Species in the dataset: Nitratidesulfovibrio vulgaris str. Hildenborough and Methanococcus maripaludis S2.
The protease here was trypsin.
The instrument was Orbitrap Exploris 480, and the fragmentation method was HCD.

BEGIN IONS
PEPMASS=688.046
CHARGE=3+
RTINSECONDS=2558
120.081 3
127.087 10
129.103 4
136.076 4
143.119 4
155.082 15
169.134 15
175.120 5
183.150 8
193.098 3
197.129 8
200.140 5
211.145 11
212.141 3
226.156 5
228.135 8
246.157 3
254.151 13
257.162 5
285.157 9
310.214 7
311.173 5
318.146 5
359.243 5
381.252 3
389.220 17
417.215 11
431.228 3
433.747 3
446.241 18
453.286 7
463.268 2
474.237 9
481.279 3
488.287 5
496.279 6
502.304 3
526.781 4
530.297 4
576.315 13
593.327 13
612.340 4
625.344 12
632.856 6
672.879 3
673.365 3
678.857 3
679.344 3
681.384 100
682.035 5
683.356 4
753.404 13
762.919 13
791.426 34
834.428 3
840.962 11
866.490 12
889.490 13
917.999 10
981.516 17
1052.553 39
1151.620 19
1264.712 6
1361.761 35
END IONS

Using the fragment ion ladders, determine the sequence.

Taking the precursor at m/z 688.046 with its charge of 3+, we get a neutral mass of 2061.116 Da.

The y series is read from the C-terminus and starts from water plus a proton (19.018):
y1 175.120: +156.102 = R
y2 246.157: +71.037 = A
y3 359.243: +113.086 = L/I
y4 488.287: +129.044 = E
y5 625.344: +137.057 = H
y6 753.404: +128.060 = Q
y7 866.490: +113.086 = L/I
y8 981.516: +115.026 = D
y9 1052.553: +71.037 = A
y10 1151.620: +99.067 = V
y11 1264.712: +113.092 = L/I
y12 1361.761: +97.049 = P
How far from the last y ion to MH+? 700.36 = unidentified residues

b ladder (N-terminus first), start = proton (1.007):
b? 228.135: +227.128 = tentatively A + R, or L/I + N, or Q + V, order unknown
b? 285.157: +57.022 = G
b? 481.279: +196.122 = tentatively P + V, order unknown

The complement of y 1361.761 lies 220.09 from b 481.279: tentatively G + Y, order unknown

What the steps support is (227.128 Da)G(196.122 Da)(220.09 Da)PLVADLQHELAR; they leave the rest open. Any L could be I.

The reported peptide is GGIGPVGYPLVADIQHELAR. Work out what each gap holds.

GGI accounts for the 227.128 gap (calc. 227.127).
PV accounts for the 196.122 gap (calc. 196.121).
GY accounts for the 220.09 gap (calc. 220.085).
Peptide mass: 2061.101 Da (calculated).

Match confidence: 0.99
What each peak is:
- y12 2+, 681.384
- y9, 1052.553
- y12, 1361.761
- y14 2+, 791.426
- y10, 1151.620
- y8, 981.516
- internal GP, 155.082
- internal PV-CO, 169.134
- internal GPV, 254.151
- y6, 753.404
- y13 2+, 762.919
- y10 2+, 576.315
- y16 2+, 889.490
- y5, 625.344
- y7, 866.490
- internal PL, 211.145
- y15 2+, 840.962
- internal PVGY, 417.215
- y17 2+, 917.999
- internal GP-CO, 127.087
- b4, 285.157
- internal PV, 197.129
- internal PL-CO, 183.150
- b3, 228.135
- internal PLV, 310.214
- a6, 453.286
- y11, 1264.712
- internal PLVAD, 496.279
- y11 2+, 632.856
- internal GPVG, 311.173
- a4, 257.162
- y4, 488.287
- internal GYP, 318.146
- a3, 200.140
- y3, 359.243
- y1, 175.120
- parent-H2O 3+, 682.035
- imm. Y, 136.076
- y9 2+, 526.781
- b8-H2O, 683.356
- internal PLVA, 381.252
- b6, 481.279
- y7 2+, 433.747
- internal GYPL, 431.228
- y2, 246.157
- b6-H2O, 463.268